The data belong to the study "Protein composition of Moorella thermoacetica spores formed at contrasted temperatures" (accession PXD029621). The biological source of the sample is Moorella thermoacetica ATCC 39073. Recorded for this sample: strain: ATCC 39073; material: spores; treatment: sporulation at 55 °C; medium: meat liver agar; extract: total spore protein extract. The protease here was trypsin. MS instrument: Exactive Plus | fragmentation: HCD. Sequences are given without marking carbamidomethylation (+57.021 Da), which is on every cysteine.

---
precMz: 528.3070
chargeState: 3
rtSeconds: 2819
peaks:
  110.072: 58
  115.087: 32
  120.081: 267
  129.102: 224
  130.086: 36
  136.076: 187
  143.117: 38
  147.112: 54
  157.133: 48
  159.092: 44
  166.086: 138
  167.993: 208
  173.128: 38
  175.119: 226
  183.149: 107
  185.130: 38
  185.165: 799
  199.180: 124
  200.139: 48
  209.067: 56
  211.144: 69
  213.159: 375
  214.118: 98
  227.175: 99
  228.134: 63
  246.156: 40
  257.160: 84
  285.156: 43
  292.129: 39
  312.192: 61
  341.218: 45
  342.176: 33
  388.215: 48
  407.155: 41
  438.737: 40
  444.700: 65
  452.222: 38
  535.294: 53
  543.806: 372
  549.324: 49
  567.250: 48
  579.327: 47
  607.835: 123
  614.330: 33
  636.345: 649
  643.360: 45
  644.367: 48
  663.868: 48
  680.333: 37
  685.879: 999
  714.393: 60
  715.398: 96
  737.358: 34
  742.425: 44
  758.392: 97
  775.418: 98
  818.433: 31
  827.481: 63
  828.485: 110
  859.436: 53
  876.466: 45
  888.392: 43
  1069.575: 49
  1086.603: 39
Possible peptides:
* VIVGGAPITPEFARR (prob. 0.99)
Mods: none
Theoretical neutral mass: 1581.8991 Da
Error: +0.0 ppm
Matched intensity: 65%
Bonds covered: 10 of 14
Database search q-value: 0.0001
Precursor neutral mass: 1581.899 Da
Fragment ions: imm F 120.081, y1 175.119, PI-CO internal 183.149, a2 185.165, PI internal 211.144, b2 213.159, VGG internal 214.118, VGGA internal 285.156, PIT internal 312.192, y6(2+) 388.215, y7(2+) 438.737, y9-NH3(2+) 535.294, y9(2+) 543.806, y4 549.324, y10(2+) 579.327, y11(2+) 607.835, y12(2+) 636.345, y13(2+) 685.879, y14(2+) 742.425, y6-NH3 758.392, y6 775.418, y7-NH3 859.436, y7 876.466, y9-NH3 1069.575, y9 1086.603